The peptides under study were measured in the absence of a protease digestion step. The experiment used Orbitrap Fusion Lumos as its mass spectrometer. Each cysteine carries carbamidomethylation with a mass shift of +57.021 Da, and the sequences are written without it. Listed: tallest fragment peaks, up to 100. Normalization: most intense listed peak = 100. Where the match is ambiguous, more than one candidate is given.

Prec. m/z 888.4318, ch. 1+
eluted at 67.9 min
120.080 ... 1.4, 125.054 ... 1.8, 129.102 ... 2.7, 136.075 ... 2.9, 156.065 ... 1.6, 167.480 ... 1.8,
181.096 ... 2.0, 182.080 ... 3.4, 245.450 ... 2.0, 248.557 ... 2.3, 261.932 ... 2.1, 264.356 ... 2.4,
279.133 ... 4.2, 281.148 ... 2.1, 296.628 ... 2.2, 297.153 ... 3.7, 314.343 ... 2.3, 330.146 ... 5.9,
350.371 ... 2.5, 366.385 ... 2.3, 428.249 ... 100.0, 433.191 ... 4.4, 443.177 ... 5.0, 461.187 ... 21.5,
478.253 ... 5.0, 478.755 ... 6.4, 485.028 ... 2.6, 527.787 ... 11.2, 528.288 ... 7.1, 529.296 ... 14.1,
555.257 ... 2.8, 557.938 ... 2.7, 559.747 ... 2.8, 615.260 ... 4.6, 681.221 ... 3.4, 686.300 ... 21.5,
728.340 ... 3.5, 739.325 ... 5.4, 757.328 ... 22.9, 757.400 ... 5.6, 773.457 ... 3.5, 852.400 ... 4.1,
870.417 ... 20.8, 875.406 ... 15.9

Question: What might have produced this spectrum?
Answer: MPMTPGAAL (near certain)

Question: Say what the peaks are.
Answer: internal-PGAA = 297.153; internal-PMT = 330.146; y5 = 428.249; a4 = 433.191; b4-H2O = 443.177; b4 = 461.187; y6 = 529.296; internal-PMTPGA = 555.257; b6 = 615.260; b7 = 686.300; b8-H2O = 739.325; b8 = 757.328; p-H2O = 870.417

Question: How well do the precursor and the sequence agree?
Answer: The calculated value is m/z 888.4318, and the resulting error is 0.0 ppm.

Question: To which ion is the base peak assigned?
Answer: That peak, m/z 428.249, is y5: the last 5 residues (PGAAL), charge 1+.

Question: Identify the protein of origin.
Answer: Insulin receptor substrate 2 (IRS2, Q9Y4H2, Homo sapiens), residues 654 to 662.